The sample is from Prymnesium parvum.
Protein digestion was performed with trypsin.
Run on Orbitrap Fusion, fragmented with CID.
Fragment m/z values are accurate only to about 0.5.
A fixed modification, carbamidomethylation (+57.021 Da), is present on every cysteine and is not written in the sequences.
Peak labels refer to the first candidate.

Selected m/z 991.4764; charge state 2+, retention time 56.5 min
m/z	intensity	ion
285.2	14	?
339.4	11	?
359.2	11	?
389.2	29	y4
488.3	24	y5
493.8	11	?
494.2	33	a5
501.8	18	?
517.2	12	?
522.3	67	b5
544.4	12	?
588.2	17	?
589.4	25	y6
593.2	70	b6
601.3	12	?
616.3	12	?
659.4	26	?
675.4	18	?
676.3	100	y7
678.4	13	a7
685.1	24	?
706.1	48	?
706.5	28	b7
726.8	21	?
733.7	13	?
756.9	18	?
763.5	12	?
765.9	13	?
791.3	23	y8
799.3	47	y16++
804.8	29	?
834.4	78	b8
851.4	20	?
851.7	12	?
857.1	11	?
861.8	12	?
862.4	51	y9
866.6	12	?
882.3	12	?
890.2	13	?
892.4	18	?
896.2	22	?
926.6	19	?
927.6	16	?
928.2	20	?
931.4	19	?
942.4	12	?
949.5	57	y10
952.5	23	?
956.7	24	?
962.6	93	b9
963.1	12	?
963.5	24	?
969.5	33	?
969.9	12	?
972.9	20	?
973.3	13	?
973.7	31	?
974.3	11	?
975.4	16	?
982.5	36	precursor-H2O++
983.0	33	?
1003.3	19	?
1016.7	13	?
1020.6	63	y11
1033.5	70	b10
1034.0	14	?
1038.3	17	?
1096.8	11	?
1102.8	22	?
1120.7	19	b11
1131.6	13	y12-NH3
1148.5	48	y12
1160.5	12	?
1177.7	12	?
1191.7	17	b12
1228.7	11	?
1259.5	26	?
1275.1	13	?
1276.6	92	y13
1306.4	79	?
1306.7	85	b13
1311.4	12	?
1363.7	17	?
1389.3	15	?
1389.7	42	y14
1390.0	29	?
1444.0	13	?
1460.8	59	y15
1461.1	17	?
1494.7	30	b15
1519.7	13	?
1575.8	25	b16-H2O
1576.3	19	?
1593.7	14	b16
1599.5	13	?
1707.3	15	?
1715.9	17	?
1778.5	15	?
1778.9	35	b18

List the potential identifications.
- [-17.0265]-QTTAHALQQASADSTVNAGK | very strong, 99%